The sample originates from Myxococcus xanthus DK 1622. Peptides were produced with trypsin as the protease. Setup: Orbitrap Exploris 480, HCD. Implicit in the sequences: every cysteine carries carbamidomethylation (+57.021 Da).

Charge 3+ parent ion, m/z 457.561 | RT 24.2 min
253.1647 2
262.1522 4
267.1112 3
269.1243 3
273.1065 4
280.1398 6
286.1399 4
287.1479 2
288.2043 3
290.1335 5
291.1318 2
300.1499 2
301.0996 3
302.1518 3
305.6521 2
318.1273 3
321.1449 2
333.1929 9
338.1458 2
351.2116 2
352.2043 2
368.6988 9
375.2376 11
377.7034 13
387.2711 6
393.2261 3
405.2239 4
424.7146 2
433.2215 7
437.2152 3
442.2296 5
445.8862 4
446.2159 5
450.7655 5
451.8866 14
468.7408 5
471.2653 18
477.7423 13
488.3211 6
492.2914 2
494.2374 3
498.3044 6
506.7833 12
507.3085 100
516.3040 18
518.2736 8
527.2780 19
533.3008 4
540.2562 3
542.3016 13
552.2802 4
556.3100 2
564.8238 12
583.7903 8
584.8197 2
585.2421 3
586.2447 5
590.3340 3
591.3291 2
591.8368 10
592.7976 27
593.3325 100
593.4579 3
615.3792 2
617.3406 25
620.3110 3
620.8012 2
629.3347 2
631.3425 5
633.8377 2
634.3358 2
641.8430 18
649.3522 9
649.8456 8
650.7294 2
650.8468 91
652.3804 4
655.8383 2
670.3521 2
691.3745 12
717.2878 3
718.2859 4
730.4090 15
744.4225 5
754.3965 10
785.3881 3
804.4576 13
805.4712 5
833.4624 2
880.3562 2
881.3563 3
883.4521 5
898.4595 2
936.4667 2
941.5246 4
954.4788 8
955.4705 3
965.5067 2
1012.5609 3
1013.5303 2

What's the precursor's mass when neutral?
M = (m/z − 1.00728) × 3 = 1369.661 Da.

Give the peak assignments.
  617.3406 y5
  754.3965 y6
  377.7034 y6^2+
  442.2296 y7^2+
  954.4788 y8
  477.7423 y8^2+
  527.2780 y9^2+
  592.7976 y10^2+
  318.1273 b2
  351.2116 y3-18
  368.6988 y6-18^2+
  433.2215 y7-18^2+
  936.4667 y8-18
  468.7408 y8-18^2+
  518.2736 y9-18^2+
  583.7903 y10-18^2+
  290.1335 a2
  451.8866 precursor-17^3+
  302.1518 internal MVA
  338.1458 internal AEH
  405.2239 internal TFR
  437.2152 internal VAEH

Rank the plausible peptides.
WMVAEHTFRPP
Estimated probability: 99%

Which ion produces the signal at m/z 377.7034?
Ion y6^2+ is the peak at m/z 377.7034: the last 6 residues (HTFRPP), charge 2+.

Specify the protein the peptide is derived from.
Homogentisate 1,2-dioxygenase (hmgA, Q1D8L9), residues 325 to 335.

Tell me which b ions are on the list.
b2.